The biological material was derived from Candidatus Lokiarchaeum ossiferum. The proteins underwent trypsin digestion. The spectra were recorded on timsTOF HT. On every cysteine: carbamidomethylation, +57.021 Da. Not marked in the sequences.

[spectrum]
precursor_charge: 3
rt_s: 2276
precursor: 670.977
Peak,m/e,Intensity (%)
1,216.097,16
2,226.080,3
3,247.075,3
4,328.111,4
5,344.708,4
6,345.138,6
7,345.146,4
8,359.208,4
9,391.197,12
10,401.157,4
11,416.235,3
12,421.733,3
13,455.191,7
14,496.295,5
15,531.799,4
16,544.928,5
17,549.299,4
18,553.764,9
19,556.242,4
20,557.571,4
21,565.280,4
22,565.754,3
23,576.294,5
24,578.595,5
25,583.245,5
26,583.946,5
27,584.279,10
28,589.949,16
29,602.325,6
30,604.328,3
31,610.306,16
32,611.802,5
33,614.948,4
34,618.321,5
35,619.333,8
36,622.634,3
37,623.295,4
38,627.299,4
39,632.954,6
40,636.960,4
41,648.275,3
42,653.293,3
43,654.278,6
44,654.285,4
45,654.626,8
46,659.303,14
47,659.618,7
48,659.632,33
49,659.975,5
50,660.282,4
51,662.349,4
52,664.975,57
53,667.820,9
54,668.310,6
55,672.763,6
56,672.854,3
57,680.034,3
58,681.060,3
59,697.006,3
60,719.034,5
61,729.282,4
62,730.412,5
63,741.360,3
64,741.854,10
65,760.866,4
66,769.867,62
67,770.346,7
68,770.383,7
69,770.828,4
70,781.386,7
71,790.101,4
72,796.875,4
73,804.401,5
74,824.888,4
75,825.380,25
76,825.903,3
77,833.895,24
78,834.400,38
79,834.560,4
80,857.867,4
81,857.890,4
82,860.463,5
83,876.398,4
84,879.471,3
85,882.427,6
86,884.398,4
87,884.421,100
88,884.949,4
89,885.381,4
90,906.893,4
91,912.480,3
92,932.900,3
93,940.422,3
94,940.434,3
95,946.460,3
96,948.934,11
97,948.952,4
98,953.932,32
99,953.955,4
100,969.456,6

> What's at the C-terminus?
Arginine, symbol R.

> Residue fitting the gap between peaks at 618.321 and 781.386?
Observed difference: 163.065. Matching residue: tyrosine (Y). Residue mass: 163.063.

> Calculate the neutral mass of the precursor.
2009.909 Da, which is the difference m/z − 1.00728 multiplied by 3.

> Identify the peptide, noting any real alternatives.
NETQGFDIHSTYNLSER
Conf.: 99%

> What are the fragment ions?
{"391.20": "y3", "618.32": "y5", "781.39": "y6", "882.43": "y7", "969.46": "y8", "553.76": "y9++", "610.31": "y10++", "667.82": "y11++", "741.36": "y12++", "769.87": "y13++", "833.90": "y14++", "884.42": "y15++", "589.95": "y15+++", "948.93": "y16++", "345.14": "b3", "659.30": "y11-NH3++", "760.87": "y13-H2O++", "824.89": "y14-H2O++", "825.38": "y14-NH3++", "940.42": "y16-NH3++", "226.08": "b2-H2O", "328.11": "b3-NH3", "455.19": "b4-H2O", "556.24": "b10-H2O++", "216.10": "a2", "664.98": "prec-H2O+++", "834.40": "y14++ M+1"}